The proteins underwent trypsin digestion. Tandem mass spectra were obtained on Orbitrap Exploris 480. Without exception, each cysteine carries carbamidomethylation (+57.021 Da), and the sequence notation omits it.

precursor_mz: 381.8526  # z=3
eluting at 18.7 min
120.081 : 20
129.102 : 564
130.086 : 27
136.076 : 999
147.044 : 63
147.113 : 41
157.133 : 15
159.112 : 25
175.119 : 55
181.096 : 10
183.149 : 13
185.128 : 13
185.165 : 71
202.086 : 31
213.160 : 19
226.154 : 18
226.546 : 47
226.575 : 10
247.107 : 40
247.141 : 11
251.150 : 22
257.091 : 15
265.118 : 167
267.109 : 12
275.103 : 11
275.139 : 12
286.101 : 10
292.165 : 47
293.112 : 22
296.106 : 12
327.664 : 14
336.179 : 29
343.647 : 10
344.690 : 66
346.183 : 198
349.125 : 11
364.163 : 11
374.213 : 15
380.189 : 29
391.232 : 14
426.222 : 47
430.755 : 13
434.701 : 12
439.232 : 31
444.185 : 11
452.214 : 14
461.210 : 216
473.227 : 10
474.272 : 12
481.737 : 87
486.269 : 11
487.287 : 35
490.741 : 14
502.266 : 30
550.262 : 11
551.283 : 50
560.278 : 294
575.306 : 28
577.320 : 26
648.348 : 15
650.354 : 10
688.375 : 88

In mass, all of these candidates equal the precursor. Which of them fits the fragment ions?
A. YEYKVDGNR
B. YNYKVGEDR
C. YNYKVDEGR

The answer is A, YEYKVDGNR.

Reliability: 99%
Peaks accounted for: y(1) (175.119), y(3) (346.183), y(4) (461.210), y(5) (560.278), y(6) (688.375), y(6)²⁺ (344.690), y(7)²⁺ (426.222), y(8)²⁺ (490.741), b(2) (293.112), y(4)-NH3 (444.185), y(6)-NH3²⁺ (336.179), y(8)-H2O²⁺ (481.737), b(2)-H2O (275.103), a(2) (265.118), int. YK (292.165), int. YKV (391.232), immonium Y (136.076)